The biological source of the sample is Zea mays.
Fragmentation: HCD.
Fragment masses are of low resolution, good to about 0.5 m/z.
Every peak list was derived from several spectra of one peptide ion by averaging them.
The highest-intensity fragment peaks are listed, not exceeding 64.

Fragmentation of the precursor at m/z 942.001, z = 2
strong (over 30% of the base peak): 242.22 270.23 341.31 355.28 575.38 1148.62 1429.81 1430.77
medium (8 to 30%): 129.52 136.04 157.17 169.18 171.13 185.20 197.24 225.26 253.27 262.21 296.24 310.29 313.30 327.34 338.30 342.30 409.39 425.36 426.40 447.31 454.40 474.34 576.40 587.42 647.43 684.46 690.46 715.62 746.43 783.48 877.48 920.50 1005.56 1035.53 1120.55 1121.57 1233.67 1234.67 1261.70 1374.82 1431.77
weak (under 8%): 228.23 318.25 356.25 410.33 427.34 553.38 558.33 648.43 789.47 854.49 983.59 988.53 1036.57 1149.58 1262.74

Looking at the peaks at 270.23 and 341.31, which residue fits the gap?
A residue mass of 71.04, that of alanine (A), matches the observed gap of 71.08.

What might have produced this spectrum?
VGLALPVLDQMVAEEGNK (near certain)

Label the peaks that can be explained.
157.17: b2; 242.22: a3; 253.27: b3-NH3; 270.23: b3; 313.30: a4; 318.25: y3; 341.31: b4; 426.40: a5; 447.31: y4; 454.40: b5; 558.33: y5-H2O; 647.43: y6; 648.43: y6 isotope; 715.62: y13 2+; 746.43: y7; 877.48: y8; 988.53: y9-NH3; 1005.56: y9; 1120.55: y10; 1121.57: y10 isotope; 1233.67: y11; 1234.67: y11 isotope; 1429.81: y13; 1430.77: y13 isotope

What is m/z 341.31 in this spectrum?
The peak at m/z 341.31 is assigned to b4, which represents the first 4 residues (VGLA), charge 1+.

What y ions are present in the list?
y3, y4, y6, y7, y8, y9, y10, y11 and y13.

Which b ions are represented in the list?
b2, b3, b4 and b5.